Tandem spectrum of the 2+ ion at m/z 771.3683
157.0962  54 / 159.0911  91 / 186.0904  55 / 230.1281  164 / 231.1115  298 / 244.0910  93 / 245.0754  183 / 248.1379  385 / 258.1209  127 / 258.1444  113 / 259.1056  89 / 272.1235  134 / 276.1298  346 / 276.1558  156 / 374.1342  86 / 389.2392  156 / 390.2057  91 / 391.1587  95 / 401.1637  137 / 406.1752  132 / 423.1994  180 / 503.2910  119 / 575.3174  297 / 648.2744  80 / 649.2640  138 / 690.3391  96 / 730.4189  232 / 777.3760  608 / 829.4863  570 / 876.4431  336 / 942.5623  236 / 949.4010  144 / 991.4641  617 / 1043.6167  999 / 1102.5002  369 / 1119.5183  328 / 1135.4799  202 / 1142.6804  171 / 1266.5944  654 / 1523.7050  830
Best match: QFFQDVSDWLEK (very strong, 99%)
PTMs: none
Elemental formula: C72H100N16O22
Explained intensity: 57%
Bond coverage: 9 of 11
From protein: Serine/threonine-protein kinase/endoribonuclease IRE2 (ERN2, Q76MJ5)
Protein's organism: Homo sapiens
Neutral mass: 1540.722 Da
Residues whose order the peaks leave open: Q1-F2, E11-K12
Peaks accounted for: immonium W at 159.0911, int QD at 244.0910, a2 at 248.1379, b2-H2O at 258.1209, y2-H2O at 258.1444, b2-NH3 at 259.1056, b2 at 276.1298, y2 at 276.1558, y3 at 389.2392, int FQD at 391.1587, b3-NH3 at 406.1752, b3 at 423.1994, y4 at 575.3174, b5-H2O at 648.2744, b5-NH3 at 649.2640, y5 at 690.3391, y6 at 777.3760, y7 at 876.4431, b8-H2O at 949.4010, y8 at 991.4641, y9-NH3 at 1102.5002, y9 at 1119.5183, b9-H2O at 1135.4799, b10 at 1266.5944

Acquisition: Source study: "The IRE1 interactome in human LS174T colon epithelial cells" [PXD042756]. The material is from Homo sapiens. The digest was prepared with trypsin. Recorded on Q Exactive. Fragments with a clear isotope pattern were recalculated as singly charged ions.